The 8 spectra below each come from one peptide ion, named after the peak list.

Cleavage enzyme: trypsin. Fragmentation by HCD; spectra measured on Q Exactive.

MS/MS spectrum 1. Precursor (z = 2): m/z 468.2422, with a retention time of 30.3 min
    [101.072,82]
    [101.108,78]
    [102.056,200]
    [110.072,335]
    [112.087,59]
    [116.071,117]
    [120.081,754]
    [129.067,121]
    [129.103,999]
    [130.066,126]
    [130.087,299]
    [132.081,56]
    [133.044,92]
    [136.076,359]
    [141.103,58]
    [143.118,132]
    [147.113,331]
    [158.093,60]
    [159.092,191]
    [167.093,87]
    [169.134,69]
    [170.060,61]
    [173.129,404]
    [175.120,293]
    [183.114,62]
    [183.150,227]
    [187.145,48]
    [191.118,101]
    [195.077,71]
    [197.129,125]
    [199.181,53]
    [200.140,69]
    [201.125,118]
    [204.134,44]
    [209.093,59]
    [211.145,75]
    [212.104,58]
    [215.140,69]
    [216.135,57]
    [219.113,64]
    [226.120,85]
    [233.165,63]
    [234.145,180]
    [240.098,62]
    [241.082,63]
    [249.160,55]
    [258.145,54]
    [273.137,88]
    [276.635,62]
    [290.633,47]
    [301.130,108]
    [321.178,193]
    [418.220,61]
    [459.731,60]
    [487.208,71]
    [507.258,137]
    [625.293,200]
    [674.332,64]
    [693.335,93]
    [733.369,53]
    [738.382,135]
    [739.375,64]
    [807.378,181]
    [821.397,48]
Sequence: KNWWSSK (prob. 99%)
Bonds covered: 6 of 6
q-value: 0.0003
Source protein: Collagen alpha-1(II) chain (COL2A1, P02458)
Measured neutral mass: 934.470 Da
Peak identities: 101.108: a1; 129.103: y1-H2O; 130.087: y1-NH3; 147.113: y1; 159.092: immonium W; 216.135: y2-H2O; 226.120: b2-NH3; 234.145: y2; 321.178: y3; 459.731: parent-NH3++; 487.208: int(NWW); 507.258: y4; 693.335: y5; 807.378: y6

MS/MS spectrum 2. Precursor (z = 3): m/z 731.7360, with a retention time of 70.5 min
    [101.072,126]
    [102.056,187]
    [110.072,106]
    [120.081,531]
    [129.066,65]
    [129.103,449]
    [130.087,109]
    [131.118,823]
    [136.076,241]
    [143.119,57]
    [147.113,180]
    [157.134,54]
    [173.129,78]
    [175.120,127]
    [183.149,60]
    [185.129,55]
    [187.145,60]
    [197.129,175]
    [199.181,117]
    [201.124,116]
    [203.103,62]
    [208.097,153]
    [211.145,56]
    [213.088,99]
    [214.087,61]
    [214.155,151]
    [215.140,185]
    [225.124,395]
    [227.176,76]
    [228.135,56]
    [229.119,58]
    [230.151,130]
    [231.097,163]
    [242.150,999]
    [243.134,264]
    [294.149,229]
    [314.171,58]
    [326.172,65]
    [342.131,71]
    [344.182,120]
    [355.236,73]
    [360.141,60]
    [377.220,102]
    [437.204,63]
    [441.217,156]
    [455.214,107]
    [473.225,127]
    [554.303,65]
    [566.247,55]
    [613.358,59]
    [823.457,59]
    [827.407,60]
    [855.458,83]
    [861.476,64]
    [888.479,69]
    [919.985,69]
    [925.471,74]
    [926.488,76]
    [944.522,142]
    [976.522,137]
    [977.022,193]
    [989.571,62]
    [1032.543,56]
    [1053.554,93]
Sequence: LQLETEIEALKEELLFM[Oxidation]K (prob. 90%)
Bonds covered: 8 of 17
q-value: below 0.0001
Source protein: Keratin, type I cytoskeletal 18 (KRT18, P05783)
Measured neutral mass: 2192.186 Da
Peak identities: 101.072: immonium Q; 102.056: immonium E; 120.081: immonium F; 129.103: y1-H2O; 130.087: y1-NH3; 147.113: y1; 214.155: a2; 225.124: b2-NH3; 230.151: y2-CH4SO; 242.150: b2; 294.149: y2; 314.171: int(IEA); 326.172: int(LET-H2O); 342.131: int(ETE-H2O); 344.182: int(LET); 355.236: b3; 360.141: int(ETE); 377.220: y3-CH4SO; 441.217: y3; 473.225: int(LETE); 554.303: y4; 823.457: y14-CH4SO++; 855.458: y14++; 861.476: y7-CH4SO; 919.985: y15++; 925.471: y7; 944.522: y16-CH4SO++; 976.522: y16++; 977.022: y16++ iso1; 989.571: y8-CH4SO

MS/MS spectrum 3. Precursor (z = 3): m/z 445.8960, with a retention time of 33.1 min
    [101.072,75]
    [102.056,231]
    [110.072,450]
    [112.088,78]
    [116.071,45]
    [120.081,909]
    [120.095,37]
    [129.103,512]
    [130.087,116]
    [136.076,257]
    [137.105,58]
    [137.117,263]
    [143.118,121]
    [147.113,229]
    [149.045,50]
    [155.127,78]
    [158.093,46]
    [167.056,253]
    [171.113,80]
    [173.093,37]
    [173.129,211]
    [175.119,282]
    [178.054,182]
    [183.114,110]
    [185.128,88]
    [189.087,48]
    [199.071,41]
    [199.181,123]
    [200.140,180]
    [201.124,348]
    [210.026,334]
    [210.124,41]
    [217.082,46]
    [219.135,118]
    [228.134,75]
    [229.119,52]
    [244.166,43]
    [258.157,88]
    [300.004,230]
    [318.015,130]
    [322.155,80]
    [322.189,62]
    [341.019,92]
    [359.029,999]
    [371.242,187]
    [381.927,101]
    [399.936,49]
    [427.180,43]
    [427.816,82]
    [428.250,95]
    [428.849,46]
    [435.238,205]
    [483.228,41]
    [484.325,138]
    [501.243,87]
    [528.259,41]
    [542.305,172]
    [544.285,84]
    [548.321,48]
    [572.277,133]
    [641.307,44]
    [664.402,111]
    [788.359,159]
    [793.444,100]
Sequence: NRETASELLM[Oxidation]R (prob. 90%)
Bonds covered: 6 of 10
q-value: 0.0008
Source protein: Spectrin beta chain, non-erythrocytic 1 (SPTBN1, Q01082)
Measured neutral mass: 1334.666 Da
Peak identities: 102.056: immonium E; 112.088: immonium R-NH3; 158.093: y1-NH3; 175.119: y1; 258.157: y2-CH4SO; 322.155: y2; 371.242: y3-CH4SO; 435.238: y3; 483.228: b4-H2O; 484.325: y4-CH4SO; 501.243: b4; 544.285: a5; 548.321: y4; 572.277: b5; 641.307: b6-H2O; 788.359: b7

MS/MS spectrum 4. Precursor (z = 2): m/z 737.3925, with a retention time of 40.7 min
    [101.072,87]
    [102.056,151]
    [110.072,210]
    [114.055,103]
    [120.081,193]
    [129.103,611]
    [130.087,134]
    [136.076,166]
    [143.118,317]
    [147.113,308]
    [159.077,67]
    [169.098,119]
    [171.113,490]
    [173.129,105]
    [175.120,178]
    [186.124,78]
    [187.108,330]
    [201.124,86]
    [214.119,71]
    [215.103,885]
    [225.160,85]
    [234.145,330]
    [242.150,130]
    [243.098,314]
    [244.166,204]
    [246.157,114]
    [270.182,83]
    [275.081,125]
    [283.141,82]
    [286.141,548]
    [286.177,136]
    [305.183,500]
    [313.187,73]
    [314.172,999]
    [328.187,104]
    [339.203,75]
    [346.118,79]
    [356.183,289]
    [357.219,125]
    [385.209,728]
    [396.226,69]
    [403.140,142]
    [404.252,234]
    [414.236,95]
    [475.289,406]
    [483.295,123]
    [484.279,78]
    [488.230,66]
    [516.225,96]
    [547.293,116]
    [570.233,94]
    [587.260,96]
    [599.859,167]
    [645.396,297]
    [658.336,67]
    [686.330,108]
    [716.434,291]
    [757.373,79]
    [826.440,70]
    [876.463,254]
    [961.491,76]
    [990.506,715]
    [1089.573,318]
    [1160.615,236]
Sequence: VDVAVNC[Carbamidomethyl]AGIAVASK (prob. 99%)
Bonds covered: 12 of 14
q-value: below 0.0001
Source protein: 3-hydroxyacyl-CoA dehydrogenase type-2 (HSD17B10, Q99714)
Measured neutral mass: 1472.770 Da
Peak identities: 129.103: y1-H2O; 130.087: y1-NH3; 143.118: int(VA-CO); 147.113: y1; 159.077: int(AS); 171.113: int(VA); 186.124: int(VN-CO); 187.108: a2; 214.119: int(VN); 215.103: b2; 234.145: y2; 242.150: int(AGI); 270.182: int(VAV); 275.081: int(NC[Carbamidomethyl]); 286.141: int(DVA); 286.177: a3; 305.183: y3; 313.187: int(AGIA); 314.172: b3; 346.118: int(NC[Carbamidomethyl]A); 385.209: b4; 403.140: int(NC[Carbamidomethyl]AG); 404.252: y4; 475.289: y5; 484.279: b5; 645.396: y7; 716.434: y8; 876.463: y9; 990.506: y10; 1089.573: y11; 1160.615: y12

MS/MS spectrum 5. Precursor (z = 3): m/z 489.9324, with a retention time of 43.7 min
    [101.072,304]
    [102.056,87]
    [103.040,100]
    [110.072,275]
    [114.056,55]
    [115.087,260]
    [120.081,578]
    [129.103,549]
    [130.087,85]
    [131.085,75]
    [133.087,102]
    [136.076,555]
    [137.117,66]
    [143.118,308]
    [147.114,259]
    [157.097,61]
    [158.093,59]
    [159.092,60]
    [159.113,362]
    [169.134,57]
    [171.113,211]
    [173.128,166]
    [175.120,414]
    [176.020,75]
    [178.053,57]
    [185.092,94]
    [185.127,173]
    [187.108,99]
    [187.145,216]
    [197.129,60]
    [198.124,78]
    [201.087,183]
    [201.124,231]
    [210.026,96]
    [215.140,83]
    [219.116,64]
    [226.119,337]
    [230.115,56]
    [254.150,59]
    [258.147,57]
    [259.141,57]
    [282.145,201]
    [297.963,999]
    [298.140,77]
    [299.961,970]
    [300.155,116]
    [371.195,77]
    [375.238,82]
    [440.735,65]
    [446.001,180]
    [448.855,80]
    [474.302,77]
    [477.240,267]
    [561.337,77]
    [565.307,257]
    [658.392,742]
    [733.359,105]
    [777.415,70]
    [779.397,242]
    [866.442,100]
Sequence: [Acetyl]-ASVAVDPQPSVVTR (prob. 99%)
Bonds covered: 9 of 13
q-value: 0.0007
Source protein: Perilipin-2 (PLIN2, Q99541)
Measured neutral mass: 1466.775 Da
Peak identities: 101.072: immonium Q; 114.056: b1; 158.093: y1-NH3; 175.120: y1; 201.087: b2; 259.141: y2-NH3; 282.145: b3-H2O; 300.155: b3; 371.195: b4; 375.238: y3; 474.302: y4; 561.337: y5; 658.392: y6

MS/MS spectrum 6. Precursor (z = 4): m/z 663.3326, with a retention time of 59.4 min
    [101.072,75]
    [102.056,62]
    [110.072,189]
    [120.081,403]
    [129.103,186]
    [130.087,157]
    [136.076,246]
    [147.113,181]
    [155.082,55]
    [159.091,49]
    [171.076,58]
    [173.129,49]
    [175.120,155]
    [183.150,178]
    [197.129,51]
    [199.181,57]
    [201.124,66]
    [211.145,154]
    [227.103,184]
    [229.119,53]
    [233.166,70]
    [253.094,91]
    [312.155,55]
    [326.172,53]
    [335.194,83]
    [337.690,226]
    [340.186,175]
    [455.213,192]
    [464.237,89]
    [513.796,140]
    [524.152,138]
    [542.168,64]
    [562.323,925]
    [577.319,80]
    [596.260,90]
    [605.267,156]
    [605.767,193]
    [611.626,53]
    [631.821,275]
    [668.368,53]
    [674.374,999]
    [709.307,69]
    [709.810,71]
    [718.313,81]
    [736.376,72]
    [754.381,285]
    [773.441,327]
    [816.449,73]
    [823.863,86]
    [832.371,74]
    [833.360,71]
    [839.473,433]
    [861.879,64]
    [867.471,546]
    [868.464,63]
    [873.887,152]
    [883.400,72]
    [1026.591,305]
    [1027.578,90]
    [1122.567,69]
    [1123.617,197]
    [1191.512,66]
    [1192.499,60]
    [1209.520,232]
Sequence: EC[Carbamidomethyl]HDPSDRLVPELDTIVPLESTK (prob. 90%)
Bonds covered: 10 of 22
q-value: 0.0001
Source protein: Propionyl-CoA carboxylase beta chain, mitochondrial (PCCB, P05166)
Measured neutral mass: 2649.301 Da
Peak identities: 102.056: a1; 110.072: immonium H; 129.103: y1-H2O; 130.087: y1-NH3; 147.113: y1; 326.172: int(VPE); 335.194: y3; 337.690: y6++; 340.186: int(PEL); 455.213: int(PELD); 464.237: y4; 524.152: b4-H2O; 542.168: b4; 577.319: y5; 596.260: b10-H2O++; 605.267: b10++; 605.767: b10++ iso1; 674.374: y6; 709.307: b12-H2O++; 709.810: b12-NH3++; 718.313: b12++; 773.441: y7; 823.863: b14-NH3++; 832.371: b14++; 873.887: b15-H2O++; 1191.512: b10-H2O; 1192.499: b10-NH3; 1209.520: b10

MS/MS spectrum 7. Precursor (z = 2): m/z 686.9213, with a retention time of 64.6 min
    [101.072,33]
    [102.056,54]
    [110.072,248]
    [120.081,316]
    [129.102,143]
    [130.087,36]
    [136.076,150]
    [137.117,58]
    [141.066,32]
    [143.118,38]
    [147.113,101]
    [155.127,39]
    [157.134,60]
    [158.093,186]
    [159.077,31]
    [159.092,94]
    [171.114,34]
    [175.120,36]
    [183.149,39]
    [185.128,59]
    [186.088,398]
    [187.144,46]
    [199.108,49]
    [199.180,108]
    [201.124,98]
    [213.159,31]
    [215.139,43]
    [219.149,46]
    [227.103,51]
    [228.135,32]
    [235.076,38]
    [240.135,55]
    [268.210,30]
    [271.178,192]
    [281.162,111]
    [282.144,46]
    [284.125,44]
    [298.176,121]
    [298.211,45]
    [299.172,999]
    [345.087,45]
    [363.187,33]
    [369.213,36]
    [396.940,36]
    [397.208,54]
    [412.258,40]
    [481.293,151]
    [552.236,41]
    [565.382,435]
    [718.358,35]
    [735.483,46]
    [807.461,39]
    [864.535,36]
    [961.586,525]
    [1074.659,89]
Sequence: IGQILLTKAC[Carbamidomethyl]KK (prob. 90%)
Bonds covered: 4 of 11
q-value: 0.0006
Source protein: Nuclear receptor coactivator 6 (NCOA6, Q14686)
Measured neutral mass: 1371.828 Da
Peak identities: 101.072: immonium Q; 129.102: y1-H2O; 130.087: y1-NH3; 143.118: a2; 147.113: y1; 171.114: b2; 271.178: a3; 281.162: b3-H2O; 282.144: b3-NH3; 299.172: b3; 412.258: b4; 481.293: y8++; 961.586: y8; 1074.659: y9

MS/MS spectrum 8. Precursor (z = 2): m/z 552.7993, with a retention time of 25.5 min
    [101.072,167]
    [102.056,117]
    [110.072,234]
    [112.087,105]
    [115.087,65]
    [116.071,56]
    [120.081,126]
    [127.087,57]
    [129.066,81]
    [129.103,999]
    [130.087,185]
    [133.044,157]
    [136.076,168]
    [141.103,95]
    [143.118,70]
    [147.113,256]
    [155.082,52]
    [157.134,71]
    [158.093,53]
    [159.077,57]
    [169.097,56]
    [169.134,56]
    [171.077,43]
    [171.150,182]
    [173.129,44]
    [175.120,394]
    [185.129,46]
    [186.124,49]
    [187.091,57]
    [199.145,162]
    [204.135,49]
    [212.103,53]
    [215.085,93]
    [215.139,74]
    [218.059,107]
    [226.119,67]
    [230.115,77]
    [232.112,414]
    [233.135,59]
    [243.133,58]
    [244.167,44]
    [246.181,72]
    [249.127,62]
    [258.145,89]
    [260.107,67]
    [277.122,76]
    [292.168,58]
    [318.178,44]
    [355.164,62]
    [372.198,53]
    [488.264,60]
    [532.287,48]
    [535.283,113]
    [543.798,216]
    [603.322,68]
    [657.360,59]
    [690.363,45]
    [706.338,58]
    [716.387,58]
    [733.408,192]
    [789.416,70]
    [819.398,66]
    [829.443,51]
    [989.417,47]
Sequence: QSRPSFINR (prob. 90%)
Bonds covered: 2 of 8
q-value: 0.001
Source protein: Tumor protein p63-regulated gene 1-like protein (TPRG1L, Q5T0D9)
Measured neutral mass: 1103.584 Da
Peak identities: 101.072: a1; 112.087: immonium R-NH3; 120.081: immonium F; 158.093: y1-NH3; 175.120: y1; 372.198: b3; 532.287: y4-NH3; 543.798: parent-H2O++; 733.408: y6